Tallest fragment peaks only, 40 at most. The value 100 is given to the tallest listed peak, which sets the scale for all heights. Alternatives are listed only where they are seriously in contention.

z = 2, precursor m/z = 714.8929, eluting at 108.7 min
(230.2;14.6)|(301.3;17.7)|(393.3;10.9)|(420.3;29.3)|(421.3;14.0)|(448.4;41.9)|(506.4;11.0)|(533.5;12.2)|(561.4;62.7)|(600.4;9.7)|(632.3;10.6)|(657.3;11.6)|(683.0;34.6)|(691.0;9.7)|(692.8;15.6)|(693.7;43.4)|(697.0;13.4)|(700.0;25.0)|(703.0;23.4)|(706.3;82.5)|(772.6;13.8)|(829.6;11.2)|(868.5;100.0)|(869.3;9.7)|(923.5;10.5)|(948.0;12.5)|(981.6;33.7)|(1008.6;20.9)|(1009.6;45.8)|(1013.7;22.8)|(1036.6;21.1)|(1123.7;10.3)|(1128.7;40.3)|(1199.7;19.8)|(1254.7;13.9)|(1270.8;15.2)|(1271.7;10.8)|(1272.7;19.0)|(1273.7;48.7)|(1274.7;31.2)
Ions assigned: y6 at 600.4, y7 at 657.3, y9 at 868.5, y10 at 981.6, y11 at 1128.7, b1 at 301.3, b2 at 448.4, b3 at 561.4, b5 at 772.6, b6 at 829.6, b8 at 1013.7, b11 at 1254.7, a2 at 420.3, a3 at 533.5, precursor-H2O++ at 706.3, y9 13C at 869.3
Possible identities: {"[TMT6plex]-AFLPNGPSPGSR": 0.99}
Explained intensity: 51%
Cleavages seen: 7 of 11
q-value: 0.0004
From protein: Putative phospholipase B-like 2 (Plbd2, Q3TCN2)
Protein positions: 390-401
Taxon: Mus musculus

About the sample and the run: Sampled organism(s): Mus musculus. Experimental condition: strain: NIH3T3; material: cell lysate; extract: biotinylated 20(S)-hydroxycholesterol probe pulldown; method: TMT10plex labelling, real-time search. Protease: trypsin. Ion dissociation was performed by CID. The fragment scans are low resolution (about ±0.5 m/z).